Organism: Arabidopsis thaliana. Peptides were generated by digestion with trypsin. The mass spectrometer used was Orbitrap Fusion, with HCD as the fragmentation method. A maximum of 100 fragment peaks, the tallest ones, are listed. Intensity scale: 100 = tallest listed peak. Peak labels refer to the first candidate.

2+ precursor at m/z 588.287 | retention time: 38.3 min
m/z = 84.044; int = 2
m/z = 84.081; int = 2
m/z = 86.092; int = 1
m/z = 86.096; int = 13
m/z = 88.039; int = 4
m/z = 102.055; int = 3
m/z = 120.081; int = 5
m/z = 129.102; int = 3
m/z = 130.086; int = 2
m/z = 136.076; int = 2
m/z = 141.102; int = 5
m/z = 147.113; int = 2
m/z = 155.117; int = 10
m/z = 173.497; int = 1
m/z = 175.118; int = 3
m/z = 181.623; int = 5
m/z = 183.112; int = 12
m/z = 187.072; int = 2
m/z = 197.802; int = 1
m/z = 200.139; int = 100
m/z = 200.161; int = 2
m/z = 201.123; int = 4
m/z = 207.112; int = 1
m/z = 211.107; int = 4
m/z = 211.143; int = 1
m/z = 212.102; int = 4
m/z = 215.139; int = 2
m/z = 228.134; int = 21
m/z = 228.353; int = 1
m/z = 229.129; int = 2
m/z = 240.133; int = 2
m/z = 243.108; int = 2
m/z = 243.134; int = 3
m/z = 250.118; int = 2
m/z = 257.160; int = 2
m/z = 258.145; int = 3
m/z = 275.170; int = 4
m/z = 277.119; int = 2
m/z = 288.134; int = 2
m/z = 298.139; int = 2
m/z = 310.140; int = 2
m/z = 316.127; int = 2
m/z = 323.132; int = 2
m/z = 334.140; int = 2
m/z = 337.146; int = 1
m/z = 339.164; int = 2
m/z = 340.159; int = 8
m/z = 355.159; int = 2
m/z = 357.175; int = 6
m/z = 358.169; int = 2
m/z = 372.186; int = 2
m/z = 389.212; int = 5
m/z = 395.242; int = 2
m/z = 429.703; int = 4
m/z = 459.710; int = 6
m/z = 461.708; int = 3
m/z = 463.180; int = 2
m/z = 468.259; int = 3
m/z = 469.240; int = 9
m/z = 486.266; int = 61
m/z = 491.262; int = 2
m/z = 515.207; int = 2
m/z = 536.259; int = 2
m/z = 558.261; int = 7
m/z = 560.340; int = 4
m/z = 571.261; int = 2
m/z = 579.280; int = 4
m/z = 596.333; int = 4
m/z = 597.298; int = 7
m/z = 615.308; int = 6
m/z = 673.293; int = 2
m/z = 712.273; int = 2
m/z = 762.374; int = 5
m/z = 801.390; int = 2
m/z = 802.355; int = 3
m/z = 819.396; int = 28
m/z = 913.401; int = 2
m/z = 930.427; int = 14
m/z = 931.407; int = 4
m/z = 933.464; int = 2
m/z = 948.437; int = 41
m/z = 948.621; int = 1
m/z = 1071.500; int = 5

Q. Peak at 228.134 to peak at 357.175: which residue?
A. The match is glutamate (E): gap 129.041, residue mass 129.043.

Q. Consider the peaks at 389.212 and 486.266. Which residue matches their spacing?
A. Delta = 97.054; match: proline (P) (residue mass 97.053).

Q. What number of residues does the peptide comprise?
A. It contains 10 residues.

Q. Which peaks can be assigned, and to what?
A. y1 +K (147.113) | y2 +Q (275.170) | y3 +N (389.212) | y4 +P (486.266) | y5 +E (615.308) | y6 +F (762.374) | y7 +G (819.396) | y8 +E (948.437) | b2 +NI (228.134) | b3 +E (357.175) | y1-H2O (129.102) | y1-NH3 (130.086) | y2-H2O (257.160) | y2-NH3 (258.145) | y3-NH3 (372.186) | y4-NH3 (469.240) | y5-H2O (597.298) | y7-H2O (801.390) | y8-H2O (930.427) | y8-NH3 (931.407) | b2-NH3 (211.107) | b3-H2O (339.164) | a2 (200.139) | prec-H2O^2 (579.280) | internal EG (187.072) | internal PN (212.102) | internal IE-CO (215.139) | internal NQ (243.108) | internal IE (243.134) | internal FE (277.119) | internal EGF-H2O (316.127) | internal EGF (334.140) | internal PNQ (340.159) | internal EGFE (463.180) | immonium E-H2O (84.044) | immonium K-NH3 (84.081) | immonium L/I (86.096) | immonium E (102.055) | immonium F (120.081)

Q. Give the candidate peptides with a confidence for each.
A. NIEGFEPNQK - 99%

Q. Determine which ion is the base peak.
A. The annotation at m/z 200.139 is a2, which stands for the first 2 residues (NI), charge 1+, minus CO.